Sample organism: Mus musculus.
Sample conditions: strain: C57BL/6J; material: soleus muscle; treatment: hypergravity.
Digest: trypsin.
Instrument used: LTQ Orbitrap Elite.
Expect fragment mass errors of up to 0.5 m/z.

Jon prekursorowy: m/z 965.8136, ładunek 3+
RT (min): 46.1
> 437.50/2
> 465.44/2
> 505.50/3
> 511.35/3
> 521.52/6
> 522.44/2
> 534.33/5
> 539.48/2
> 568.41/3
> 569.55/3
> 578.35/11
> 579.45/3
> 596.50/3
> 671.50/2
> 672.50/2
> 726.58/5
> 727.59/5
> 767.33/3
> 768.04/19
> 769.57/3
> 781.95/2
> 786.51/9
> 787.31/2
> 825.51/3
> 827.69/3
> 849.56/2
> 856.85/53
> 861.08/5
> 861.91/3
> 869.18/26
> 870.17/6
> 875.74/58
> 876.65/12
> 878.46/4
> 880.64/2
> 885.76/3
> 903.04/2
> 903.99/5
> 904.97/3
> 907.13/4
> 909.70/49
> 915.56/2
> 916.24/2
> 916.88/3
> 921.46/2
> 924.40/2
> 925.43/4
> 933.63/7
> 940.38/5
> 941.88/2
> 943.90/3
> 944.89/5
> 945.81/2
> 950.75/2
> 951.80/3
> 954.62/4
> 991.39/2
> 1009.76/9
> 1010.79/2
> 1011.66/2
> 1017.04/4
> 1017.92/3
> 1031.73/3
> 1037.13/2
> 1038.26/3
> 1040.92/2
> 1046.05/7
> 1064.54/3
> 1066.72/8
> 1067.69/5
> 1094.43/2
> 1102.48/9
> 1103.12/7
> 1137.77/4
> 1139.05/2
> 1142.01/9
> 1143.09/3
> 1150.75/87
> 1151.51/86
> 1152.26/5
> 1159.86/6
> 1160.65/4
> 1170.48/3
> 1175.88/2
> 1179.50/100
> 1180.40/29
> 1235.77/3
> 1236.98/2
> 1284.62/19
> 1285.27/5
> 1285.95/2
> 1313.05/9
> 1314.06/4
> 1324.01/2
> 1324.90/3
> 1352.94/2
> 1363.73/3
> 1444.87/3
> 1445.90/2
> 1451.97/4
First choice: GLTGPIGPP(ox)GPAGAP(ox)GDKGEAGPSGPP(ox)GPTGAR
Estimated confidence: 65%
Not ruled out: none
Observed mass: 2894.419 Da
Ions assigned:
- 1179.50: y27^2
- 1150.75: y26^2
- 875.74: y30^3
- 856.85: y29^3
- 869.18: y19^2
- 1284.62: y29^2
- 578.35: b7-H2O
- 786.51: y27^3 or b18^2
- 1009.76: y11
- 1313.05: y30^2
- 1102.48: y25^2
- 1066.72: y12
- 1159.86: b14
- 521.52: b6-H2O
- 1067.69: y12 iso1
- 726.58: y16^2
- 1137.77: y13
- 1451.97: y16
- 1031.73: b12
- 825.51: y9
- 579.45: b7-H2O iso1
- 596.50: b7
- 1444.87: b17
- 671.50: y7
- 539.48: b6
- 1010.79: y11 iso1
- 522.44: b6-H2O iso1
- 1445.90: b17 iso1